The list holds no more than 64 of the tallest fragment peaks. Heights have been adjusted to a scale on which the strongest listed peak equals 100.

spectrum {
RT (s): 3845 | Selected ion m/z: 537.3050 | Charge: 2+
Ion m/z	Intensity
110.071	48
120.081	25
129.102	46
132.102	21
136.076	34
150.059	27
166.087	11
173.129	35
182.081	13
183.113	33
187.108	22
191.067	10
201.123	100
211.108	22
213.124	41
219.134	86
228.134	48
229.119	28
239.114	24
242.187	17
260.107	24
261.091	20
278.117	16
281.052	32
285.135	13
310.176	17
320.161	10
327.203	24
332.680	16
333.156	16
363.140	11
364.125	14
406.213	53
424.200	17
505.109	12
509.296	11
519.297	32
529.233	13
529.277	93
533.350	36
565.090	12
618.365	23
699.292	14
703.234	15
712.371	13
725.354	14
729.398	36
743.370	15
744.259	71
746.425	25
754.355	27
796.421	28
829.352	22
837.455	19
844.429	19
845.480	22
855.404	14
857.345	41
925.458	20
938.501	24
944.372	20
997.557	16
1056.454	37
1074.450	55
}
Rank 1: EVVQVIKQM 99%
Mods: none
Mass error: +0.4 ppm
Cleavages seen: 7 of 8
Observed mass: 1072.595 Da
Fragment matches: 150.059: y1 +M | 278.117: y2 +Q | 406.213: y3 +K | 519.297: y4 +I | 618.365: y5 +V | 746.425: y6 +Q | 229.119: b2 +EV | 260.107: y2-H2O | 261.091: y2-NH3 | 729.398: y6-NH3 | 211.108: b2-H2O | 310.176: b3-H2O | 201.123: a2 | 327.203: VVQ internal

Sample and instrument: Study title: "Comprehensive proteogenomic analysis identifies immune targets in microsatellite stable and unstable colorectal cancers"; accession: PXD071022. The sample was obtained from Homo sapiens. Sample details: material: primary tumor tissue (colon); clinical group: colorectal adenocarcinoma; extract: HLA class I peptides (W6/32 immunoprecipitation). Take into account that no protease digestion was applied to these peptides. Which instrument? Orbitrap Ascend.